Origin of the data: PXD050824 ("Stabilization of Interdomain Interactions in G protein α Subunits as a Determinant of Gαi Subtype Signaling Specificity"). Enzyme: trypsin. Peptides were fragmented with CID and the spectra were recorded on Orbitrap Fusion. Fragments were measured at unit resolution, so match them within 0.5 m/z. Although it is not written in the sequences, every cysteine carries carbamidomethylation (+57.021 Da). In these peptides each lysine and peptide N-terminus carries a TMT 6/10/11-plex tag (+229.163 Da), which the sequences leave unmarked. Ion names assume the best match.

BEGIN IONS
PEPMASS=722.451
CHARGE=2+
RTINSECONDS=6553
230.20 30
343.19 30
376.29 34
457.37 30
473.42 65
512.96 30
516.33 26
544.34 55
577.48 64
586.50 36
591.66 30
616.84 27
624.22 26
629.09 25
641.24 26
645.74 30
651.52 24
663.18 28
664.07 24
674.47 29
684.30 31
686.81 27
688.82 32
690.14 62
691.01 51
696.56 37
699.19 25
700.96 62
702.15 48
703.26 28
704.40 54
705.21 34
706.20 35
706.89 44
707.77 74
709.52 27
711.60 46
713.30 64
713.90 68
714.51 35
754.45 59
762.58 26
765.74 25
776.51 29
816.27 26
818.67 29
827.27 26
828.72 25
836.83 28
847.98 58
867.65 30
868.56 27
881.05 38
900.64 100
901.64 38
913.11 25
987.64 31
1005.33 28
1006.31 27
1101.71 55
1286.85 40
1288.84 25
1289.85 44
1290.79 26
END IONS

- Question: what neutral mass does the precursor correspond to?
  Computed: 1442.887 Da. Method: (m/z − 1.00728) × 2.

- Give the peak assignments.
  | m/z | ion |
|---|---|
| 343.19 | b1 |
| 376.29 | y1 |
| 457.37 | b2 |
| 516.33 | a3 |
| 544.34 | b3 |
| 577.48 | y3 |
| 713.30 | p-H2O²⁺ |
| 754.45 | b5 |
| 867.65 | b6 |
| 900.64 | y6 |
| 901.64 | y6 13C |
| 987.64 | y7 |
| 1101.71 | y8 |

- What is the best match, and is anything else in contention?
  1) LNSPLLSNK (very strong, 99%)

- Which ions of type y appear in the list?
  y1, y3, y6, y7 and y8.

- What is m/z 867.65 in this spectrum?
  m/z 867.65 is identified as b6, representing the first 6 residues (LNSPLL), charge 1+.

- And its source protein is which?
  Nuclear receptor-interacting protein 1 (NRIP1, P48552), residues 669 to 677.